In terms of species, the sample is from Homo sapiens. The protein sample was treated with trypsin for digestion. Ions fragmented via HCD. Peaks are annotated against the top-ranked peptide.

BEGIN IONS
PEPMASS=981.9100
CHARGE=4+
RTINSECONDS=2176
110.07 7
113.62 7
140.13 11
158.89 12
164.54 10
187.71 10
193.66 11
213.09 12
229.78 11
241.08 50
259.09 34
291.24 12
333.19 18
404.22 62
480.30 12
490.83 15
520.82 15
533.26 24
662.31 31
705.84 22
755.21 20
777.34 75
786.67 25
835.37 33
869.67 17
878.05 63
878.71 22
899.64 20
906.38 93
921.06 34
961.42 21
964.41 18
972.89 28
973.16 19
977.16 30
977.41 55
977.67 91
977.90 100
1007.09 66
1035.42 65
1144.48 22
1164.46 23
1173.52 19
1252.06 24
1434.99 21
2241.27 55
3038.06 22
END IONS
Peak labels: 333.19 = y3, 404.22 = y4, 533.26 = y5, 662.31 = y6, 777.34 = y7, 906.38 = y8, 1035.42 = y9, 1164.46 = y10, 961.42 = b9, 1144.48 = b22^2, 1252.06 = b24^2, 878.05 = b25^3, 921.06 = b26^3, 1007.09 = b28^3, 977.41 = parent-H2O^4, 977.67 = parent-NH3^4, 241.08 = int. EE-H2O, 259.09 = int. EE, 110.07 = imm(H)
Top hit: [Gln->pyro-Glu]-QGEDLAHVQHPTGAGPHAQEEDSQEEEEEDEEAASR - good
Modified residues: cyclisation to pyroglutamate on the N-terminus; Theoretical neutral mass: 3923.6226 Da; Precursor mass error: -3.0 ppm; Matched intensity: 58%; Cleavages seen: 12 of 35; Precursor neutral mass: 3923.611 Da; Residues the ladder does not order: Q1-Q9, H10-D22, S23-Q24, A34-R36